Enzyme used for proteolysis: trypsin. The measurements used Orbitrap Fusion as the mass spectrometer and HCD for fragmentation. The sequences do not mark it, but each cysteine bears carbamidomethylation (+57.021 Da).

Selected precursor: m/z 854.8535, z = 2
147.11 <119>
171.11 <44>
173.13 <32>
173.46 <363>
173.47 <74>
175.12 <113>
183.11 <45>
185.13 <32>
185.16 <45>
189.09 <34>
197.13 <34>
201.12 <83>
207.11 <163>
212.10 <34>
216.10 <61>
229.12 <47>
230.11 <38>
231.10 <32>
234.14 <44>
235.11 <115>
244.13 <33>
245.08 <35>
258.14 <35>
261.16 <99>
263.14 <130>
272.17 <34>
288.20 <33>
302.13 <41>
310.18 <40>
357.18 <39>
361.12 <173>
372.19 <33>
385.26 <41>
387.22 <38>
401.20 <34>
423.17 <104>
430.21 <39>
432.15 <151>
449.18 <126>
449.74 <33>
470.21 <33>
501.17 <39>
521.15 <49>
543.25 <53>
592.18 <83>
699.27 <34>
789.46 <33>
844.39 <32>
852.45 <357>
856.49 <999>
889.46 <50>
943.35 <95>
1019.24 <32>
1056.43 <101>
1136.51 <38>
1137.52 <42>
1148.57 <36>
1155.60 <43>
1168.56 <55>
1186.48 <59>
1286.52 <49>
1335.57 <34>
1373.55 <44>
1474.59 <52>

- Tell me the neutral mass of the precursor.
  1707.692 Da, from (m/z − 1.00728) × 2.

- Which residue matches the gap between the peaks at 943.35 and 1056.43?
  For a gap of 113.08, the match is leucine or isoleucine (L/I), with residue mass 113.08.

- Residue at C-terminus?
  Lysine, i.e. K.

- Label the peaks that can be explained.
  y1 147.11 | a2 207.11 | b2 235.11 | y2 310.18 | y3 470.21 | y5 699.27 | y7 943.35 | y8 1056.43 | y10 1286.52 | y11 1373.55 | y12 1474.59

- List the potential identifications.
  AYTSTELDENDCYK (very high)

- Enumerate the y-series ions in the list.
  y1, y2, y3, y5, y7, y8, y10, y11 and y12.

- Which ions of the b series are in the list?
  b2.

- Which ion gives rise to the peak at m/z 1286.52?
  Identity of m/z 1286.52: y10 - the last 10 residues (TELDENDCYK), charge 1+.

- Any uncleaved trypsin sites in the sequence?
  Zero.